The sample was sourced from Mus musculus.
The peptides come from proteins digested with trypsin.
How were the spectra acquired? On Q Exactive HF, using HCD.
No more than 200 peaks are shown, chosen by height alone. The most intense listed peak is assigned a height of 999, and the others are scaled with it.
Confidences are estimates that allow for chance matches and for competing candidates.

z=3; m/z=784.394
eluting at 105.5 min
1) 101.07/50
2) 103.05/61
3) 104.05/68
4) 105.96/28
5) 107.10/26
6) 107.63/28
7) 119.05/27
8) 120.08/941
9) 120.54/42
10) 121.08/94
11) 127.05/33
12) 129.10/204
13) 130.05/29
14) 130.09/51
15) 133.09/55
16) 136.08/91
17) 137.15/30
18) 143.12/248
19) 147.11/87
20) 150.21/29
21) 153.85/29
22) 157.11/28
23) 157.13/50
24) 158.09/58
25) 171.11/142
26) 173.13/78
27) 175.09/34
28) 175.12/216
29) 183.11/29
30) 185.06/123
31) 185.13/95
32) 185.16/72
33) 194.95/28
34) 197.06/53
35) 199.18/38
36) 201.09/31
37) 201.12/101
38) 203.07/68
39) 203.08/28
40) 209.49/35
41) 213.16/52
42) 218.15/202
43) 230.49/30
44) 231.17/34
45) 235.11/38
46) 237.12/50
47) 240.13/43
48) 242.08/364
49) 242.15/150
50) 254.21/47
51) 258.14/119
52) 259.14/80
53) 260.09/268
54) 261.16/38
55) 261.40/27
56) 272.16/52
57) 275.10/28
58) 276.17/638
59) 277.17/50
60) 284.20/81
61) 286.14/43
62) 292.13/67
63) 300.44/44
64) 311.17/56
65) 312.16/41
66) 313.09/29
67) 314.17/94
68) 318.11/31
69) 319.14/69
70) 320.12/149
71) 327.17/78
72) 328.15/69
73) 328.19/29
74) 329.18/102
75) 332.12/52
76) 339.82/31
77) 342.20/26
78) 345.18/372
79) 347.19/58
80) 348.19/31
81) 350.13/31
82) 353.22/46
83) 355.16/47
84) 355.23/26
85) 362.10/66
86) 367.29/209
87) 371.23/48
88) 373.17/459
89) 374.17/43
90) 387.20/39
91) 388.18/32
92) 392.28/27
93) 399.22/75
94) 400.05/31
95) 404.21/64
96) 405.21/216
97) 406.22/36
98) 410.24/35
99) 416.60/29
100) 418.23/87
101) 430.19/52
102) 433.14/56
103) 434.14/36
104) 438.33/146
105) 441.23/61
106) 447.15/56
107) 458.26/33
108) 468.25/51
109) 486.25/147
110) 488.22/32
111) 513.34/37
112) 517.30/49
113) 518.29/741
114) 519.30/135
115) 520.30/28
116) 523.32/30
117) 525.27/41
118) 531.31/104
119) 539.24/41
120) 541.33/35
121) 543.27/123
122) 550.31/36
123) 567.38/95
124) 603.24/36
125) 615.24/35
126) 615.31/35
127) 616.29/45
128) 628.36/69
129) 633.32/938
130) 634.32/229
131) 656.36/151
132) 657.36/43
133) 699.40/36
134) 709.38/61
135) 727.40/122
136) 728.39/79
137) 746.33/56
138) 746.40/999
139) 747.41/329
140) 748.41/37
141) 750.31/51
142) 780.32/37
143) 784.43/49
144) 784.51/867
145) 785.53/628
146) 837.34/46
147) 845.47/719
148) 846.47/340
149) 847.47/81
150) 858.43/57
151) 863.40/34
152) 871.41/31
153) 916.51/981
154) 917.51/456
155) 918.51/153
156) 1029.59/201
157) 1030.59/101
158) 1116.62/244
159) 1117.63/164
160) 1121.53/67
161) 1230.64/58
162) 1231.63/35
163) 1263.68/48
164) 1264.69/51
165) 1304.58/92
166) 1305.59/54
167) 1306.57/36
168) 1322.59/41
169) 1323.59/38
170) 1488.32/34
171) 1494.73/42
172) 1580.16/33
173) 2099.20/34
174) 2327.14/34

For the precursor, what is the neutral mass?
Neutral mass: 2350.160 Da; formula: (m/z − 1.00728) × 3.

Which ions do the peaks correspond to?
y1+ +R = 175.12; y2+ +T = 276.17; y3+ +E = 405.21; y4+ +I = 518.29; y5+ +D = 633.32; y6+ +L = 746.40; y7+ +V = 845.47; y8+ +A = 916.51; y9+ +I = 1029.59; y10+ +S = 1116.62; y11+ +F = 1263.68; b2+ +DS = 203.07; b3+ +G = 260.09; b4+ +I = 373.17; b5+ +L = 486.25; b6+ +G = 543.27; b7+ +L = 656.36; b8+ +A = 727.40; b9+ +M = 858.43; b13+ = 1322.59; y1-H2O+ = 157.11; y1-NH3+ = 158.09; y2-NH3+ = 259.14; y3-H2O+ = 387.20; y3-NH3+ = 388.18; y5-H2O+ = 615.31; y5-NH3+ = 616.29; b2-H2O+ = 185.06; b3-H2O+ = 242.08; b4-H2O+ = 355.16; b5-H2O+ = 468.25; b6-H2O+ = 525.27; b8-H2O+ = 709.38; b13-H2O+ = 1304.58; a4+ = 345.18; a5+ = 458.26; a7+ = 628.36; a8+ = 699.40; internal GI-CO = 143.12; internal LA-CO = 157.13; internal GI = 171.11; internal SI-CO = 173.13; internal AM-CO = 175.09; internal SI-H2O = 183.11; internal LA = 185.13; internal VL-CO = 185.16; internal SI = 201.12; internal AM = 203.08; internal VL = 213.16; internal FS = 235.11; internal SGI-H2O = 240.13; internal GLA = 242.15; internal SGI = 258.14; internal SIA = 272.16; internal GIL = 284.20; internal AMD = 318.11; internal VLD = 328.19; internal DFS-H2O = 332.12; internal LDI = 342.20; internal FSI = 348.19; internal DFS = 350.13; internal LGLA = 355.23; internal MDD = 362.10; internal SGIL = 371.23; internal AVLD = 399.22; internal AMDD = 433.14; imm(M) = 104.05; imm(F) = 120.08; imm(F) 13C = 121.08; y2+ 13C = 277.17; b4+ 13C = 374.17; y3+ 13C = 406.22; y4+ 13C = 519.30; y4+ 13C2 = 520.30; y5+ 13C = 634.32; b7+ 13C = 657.36; b8+ 13C = 728.39; y6+ 13C = 747.41; y6+ 13C2 = 748.41; y7+ 13C = 846.47; y7+ 13C2 = 847.47; y8+ 13C = 917.51; y8+ 13C2 = 918.51; y9+ 13C = 1030.59; y10+ 13C = 1117.63; y11+ 13C = 1264.69; b13-H2O+ 13C = 1305.59; b13+ 13C = 1323.59

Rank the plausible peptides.
DSGILGLAMDDFSIAVLDIETR, probability 99%

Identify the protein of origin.
WD repeat domain 36 (Wdr36, Q3TAQ9), residues 539 to 560.

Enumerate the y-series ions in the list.
y1, y2, y3, y4, y5, y6, y7, y8, y9, y10 and y11.